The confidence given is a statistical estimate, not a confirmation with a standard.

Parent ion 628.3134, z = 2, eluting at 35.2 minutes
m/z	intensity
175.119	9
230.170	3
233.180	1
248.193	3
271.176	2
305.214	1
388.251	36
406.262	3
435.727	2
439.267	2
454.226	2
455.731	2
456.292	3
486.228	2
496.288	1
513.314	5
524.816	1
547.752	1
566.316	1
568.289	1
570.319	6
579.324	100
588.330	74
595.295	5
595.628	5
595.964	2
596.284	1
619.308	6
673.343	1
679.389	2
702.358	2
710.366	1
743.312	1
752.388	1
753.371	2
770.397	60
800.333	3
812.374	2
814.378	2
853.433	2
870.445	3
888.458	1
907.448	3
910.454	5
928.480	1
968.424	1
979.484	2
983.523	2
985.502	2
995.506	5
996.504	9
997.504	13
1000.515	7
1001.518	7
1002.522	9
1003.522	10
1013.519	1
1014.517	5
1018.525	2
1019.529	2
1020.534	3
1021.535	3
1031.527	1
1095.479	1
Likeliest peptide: (+304.21)-T(+79.97)PC(+57.02)GPALR [99%]
Modified residues: a TMTpro tag on the N-terminus, phosphorylation on T1 and carbamidomethylation on C3 | Chemical formula: C44[13C]7H88N13[15N]2O17PS | Monoisotopic mass: 1254.6116 Da | Error: +0.5 ppm | Share of listed intensity explained: 45% | Backbone bonds with an ion: 6 of 7 | Protein match: RNA N(6)-adenosine-methyltransferase METTL16 (METTL16, Q86W50) | Position in protein: 430-437 | Species: Homo sapiens | Observed mass: 1254.612 Da | Residues the ladder does not order: P5-A6
Assignments:
y1	175.12
y2-NH3	271.18
whole tag	305.21
y4-NH3	439.27
y4	456.29
b1	486.23
y5-NH3	496.29
y5	513.31
prec-H3PO4^2	579.32
int PC(+57.02)GPAL	596.28
prec-H2O^2	619.31
y6	673.34
b4-H3PO4	702.36
b3	743.31
y7-NH3	753.37
y7	770.40
b4	800.33
b6-H3PO4	870.45
b6	968.42
b7-H3PO4	983.52

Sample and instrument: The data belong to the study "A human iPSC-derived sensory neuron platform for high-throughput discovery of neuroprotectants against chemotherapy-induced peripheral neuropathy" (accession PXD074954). The specimen is from Homo sapiens. Proteolysis: trypsin. Note that the data were acquired on Orbitrap Ascend with HCD fragmentation.